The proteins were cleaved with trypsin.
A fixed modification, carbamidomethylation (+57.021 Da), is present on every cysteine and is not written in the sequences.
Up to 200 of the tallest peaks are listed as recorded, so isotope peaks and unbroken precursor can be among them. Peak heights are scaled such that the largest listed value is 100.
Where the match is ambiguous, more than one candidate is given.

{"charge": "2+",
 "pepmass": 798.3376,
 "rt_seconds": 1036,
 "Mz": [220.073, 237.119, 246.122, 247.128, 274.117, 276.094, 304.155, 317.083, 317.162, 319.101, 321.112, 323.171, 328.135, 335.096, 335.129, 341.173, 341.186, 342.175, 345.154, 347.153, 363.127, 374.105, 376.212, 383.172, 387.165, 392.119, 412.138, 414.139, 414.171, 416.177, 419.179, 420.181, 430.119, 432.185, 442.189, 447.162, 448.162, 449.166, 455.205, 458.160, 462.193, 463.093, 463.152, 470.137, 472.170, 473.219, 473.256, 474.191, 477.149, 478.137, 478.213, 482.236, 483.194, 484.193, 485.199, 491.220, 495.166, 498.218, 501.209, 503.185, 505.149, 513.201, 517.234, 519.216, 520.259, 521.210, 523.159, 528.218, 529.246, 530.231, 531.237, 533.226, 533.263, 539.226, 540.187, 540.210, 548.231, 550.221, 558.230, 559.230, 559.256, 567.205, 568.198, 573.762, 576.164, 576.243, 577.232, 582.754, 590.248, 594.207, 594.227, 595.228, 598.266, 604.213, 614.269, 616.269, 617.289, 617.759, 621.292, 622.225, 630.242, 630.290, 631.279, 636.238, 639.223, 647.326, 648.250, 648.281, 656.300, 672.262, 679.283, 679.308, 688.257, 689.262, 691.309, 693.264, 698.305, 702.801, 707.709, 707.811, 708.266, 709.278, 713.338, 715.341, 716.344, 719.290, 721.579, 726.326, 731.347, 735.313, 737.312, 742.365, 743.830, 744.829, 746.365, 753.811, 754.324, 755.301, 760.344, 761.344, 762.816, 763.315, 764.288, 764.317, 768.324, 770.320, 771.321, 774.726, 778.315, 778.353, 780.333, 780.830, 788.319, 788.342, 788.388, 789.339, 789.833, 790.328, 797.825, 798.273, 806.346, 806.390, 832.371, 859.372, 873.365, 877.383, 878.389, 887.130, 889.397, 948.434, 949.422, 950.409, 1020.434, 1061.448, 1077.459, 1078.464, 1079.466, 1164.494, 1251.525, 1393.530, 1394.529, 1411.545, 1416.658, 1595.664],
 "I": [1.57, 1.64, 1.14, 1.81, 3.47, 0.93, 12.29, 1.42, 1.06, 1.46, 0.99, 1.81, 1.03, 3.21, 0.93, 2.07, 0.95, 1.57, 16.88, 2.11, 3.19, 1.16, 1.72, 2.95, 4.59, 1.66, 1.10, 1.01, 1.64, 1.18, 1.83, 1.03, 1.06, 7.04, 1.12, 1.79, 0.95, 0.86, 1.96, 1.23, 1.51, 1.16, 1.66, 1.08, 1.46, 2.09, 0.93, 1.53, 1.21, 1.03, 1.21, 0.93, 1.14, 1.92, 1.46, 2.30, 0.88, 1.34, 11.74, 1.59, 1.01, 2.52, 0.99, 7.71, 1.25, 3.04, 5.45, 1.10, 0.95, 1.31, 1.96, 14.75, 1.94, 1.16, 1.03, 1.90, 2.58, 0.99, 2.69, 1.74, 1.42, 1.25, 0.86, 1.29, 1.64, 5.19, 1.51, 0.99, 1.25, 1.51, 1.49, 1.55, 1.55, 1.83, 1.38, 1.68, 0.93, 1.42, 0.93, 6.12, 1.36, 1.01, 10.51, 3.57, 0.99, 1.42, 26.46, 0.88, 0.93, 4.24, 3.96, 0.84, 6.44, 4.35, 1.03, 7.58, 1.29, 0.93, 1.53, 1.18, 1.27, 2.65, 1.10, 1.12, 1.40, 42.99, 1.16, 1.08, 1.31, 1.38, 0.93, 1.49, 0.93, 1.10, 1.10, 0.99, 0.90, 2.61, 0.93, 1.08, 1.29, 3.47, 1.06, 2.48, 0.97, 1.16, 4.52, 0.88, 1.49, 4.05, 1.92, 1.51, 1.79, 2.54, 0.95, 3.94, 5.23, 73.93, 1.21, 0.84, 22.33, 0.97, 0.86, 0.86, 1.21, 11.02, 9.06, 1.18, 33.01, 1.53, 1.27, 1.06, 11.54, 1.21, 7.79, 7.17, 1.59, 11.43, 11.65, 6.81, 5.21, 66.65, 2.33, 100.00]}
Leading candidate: ALCSSGMVAADNDER - 99%
PTMs: only the fixed ones; Monoisotopic mass: 1594.6716 Da; Error: -6.8 ppm; Explained intensity: 70%; Bond coverage: 13 of 14; Measured neutral mass: 1594.661 Da; Termini: one end was not made by the enzyme; Order not fixed by the main ion series: E14-R15
Marked peaks: 274.117 int LC, 304.155 y2, 317.162 a3, 345.154 b3, 392.119 int CSSG, 414.171 b4-H2O, 419.179 y3, 420.181 y3 13C, 432.185 b4, 501.209 b5-H2O, 519.216 b5, 530.231 y10-H2O²⁺, 533.226 y4, 539.226 y10²⁺, 558.230 b6-H2O, 559.230 b6-H2O 13C, 576.243 b6, 582.754 y11²⁺, 617.759 y12-NH3²⁺, 630.242 y5-H2O, 648.250 y5, 719.290 y6, 753.811 y14-H2O²⁺, 762.816 y14²⁺, 778.353 a8, 788.342 b8-H2O, 789.339 precursor-H2O²⁺, 789.833 precursor-NH3²⁺, 790.328 y7, 806.346 b8, 859.372 b9-H2O, 877.383 b9, 878.389 b9 13C, 889.397 y8, 948.434 b10, 1020.434 y9, 1077.459 y10, 1078.464 y10 13C, 1079.466 y10 13C2, 1164.494 y11, 1251.525 y12, 1393.530 y13-H2O, 1394.529 y13-H2O 13C, 1411.545 y13, 1595.664 precursor